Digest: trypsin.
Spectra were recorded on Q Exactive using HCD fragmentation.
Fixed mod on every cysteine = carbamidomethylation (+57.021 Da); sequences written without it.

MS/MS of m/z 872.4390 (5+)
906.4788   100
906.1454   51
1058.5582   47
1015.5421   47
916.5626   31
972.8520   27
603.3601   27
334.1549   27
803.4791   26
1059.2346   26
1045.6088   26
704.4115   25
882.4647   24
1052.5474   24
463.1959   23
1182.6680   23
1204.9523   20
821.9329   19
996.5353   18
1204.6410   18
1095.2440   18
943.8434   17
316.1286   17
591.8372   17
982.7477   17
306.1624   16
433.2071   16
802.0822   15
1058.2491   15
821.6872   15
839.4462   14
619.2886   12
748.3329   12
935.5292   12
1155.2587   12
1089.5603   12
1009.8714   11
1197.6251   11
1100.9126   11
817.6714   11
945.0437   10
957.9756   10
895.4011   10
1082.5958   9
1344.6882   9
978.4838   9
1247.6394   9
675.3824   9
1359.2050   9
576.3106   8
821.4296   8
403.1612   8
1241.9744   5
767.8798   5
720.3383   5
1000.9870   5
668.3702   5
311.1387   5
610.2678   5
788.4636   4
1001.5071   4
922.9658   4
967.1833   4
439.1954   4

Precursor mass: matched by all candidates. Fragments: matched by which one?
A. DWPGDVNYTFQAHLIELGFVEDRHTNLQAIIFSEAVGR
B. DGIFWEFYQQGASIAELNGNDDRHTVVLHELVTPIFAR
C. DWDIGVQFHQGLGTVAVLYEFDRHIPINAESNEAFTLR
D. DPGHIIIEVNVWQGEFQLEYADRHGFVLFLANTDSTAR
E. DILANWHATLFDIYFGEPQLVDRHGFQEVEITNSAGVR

Option B. Matched b and y ions: 1 for A, 20 for B, 0 for C, 0 for D and 1 for E.

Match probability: 0.99
Fragment assignments: 306.1624 is FW-28 internal, 311.1387 is FY internal, 316.1286 is WE internal, 334.1549 is FW internal, 433.2071 is b4, 439.1954 is FYQ internal, 463.1959 is FWE internal, 591.8372 is y10^2, 603.3601 is y5, 610.2678 is FWEF internal, 619.2886 is b5, 704.4115 is y6, 720.3383 is a6, 748.3329 is b6, 803.4791 is y7, 839.4462 is y22^3, 882.4647 is y23^3, 895.4011 is b7, 906.1454 is y24^3, 906.4788 is y24^3 M+1, 916.5626 is y8, 943.8434 is y25^3, 972.8520 is y26^3, 996.5353 is y27^3, 1015.5421 is y28^3, 1045.6088 is y9, 1100.9126 is y30^3, 1155.2587 is y31^3, 1182.6680 is y10